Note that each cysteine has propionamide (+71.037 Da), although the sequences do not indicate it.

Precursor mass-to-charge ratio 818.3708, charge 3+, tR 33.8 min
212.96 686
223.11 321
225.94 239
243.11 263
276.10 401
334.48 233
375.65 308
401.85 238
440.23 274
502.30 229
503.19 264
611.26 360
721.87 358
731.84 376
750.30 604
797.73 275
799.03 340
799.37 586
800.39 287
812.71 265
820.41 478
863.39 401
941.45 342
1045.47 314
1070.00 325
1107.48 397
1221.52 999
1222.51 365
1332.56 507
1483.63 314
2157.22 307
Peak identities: 440.23 -> y4, 820.41 -> y8, 1107.48 -> y11, 1221.52 -> y13, 611.26 -> y13^2, 731.84 -> y15^2, 276.10 -> b2, 750.30 -> b6, 863.39 -> b7, 1332.56 -> y14-NH3, 1045.47 -> y20-NH3^2, 812.71 -> p-NH3^3, 243.11 -> QGG internal
Assignment: M(+15.99)QAQM(+15.99)QLQLQGGDGDSGVHGQHV (0.90)
Modifications: oxidation on M1 and oxidation on M5
Molecular formula: C98H157N33O37S2
Precursor error: +1.9 ppm
Bonds covered: 8 of 22
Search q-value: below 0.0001
Protein match: Septin-2 (SEPTIN2, Q2NKY7)
Species: Bos taurus
Measured neutral mass: 2452.091 Da

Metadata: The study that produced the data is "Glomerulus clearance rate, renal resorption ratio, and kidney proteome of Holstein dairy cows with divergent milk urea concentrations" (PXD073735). Species of origin: Bos taurus. Experimental condition: strain: German Holstein; material: kidney cortex and medulla; medium: total mixed ration, 15% crude protein. The peptides come from proteins digested with trypsin. Acquisition instrument: Q Exactive HF.